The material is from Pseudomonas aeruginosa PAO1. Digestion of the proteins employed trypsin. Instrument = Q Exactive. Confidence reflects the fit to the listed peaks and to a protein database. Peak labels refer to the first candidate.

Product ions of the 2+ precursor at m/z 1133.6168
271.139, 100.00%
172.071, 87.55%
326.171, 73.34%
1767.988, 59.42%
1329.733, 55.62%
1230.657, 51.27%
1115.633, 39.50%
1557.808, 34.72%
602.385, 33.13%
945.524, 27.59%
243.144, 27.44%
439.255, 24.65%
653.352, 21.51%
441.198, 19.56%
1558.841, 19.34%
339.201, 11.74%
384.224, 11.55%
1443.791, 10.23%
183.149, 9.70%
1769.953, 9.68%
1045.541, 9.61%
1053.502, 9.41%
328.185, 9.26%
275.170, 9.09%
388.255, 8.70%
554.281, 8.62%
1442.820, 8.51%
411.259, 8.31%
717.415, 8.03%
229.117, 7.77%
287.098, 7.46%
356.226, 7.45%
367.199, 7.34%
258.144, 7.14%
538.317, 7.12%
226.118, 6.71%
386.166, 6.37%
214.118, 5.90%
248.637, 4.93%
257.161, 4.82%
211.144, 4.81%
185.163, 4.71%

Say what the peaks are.
b2 172.07
PL-CO internal 183.15
PL internal 211.14
NV internal 214.12
LD internal 229.12
a3 243.14
y2-H2O 257.16
y2-NH3 258.14
b3 271.14
y2 275.17
LDP internal 326.17
VLD internal 328.19
a4 356.23
b4-NH3 367.20
b4 384.22
y3 388.26
LDPL internal 439.26
DPLD internal 441.20
y5 602.39
PLDIVD internal 653.35
y6 717.42
y8 945.52
y10 1115.63
y11 1230.66
y12 1329.73
y13 1442.82
y16 1767.99

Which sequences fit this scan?
GNVLDPLDIVDGIDLDTLLQK
Estimated confidence: very high, 99%
Alternatives: none found

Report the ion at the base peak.
m/z 271.139 is assigned as b3, that is, the first 3 residues (GNV), charge 1+.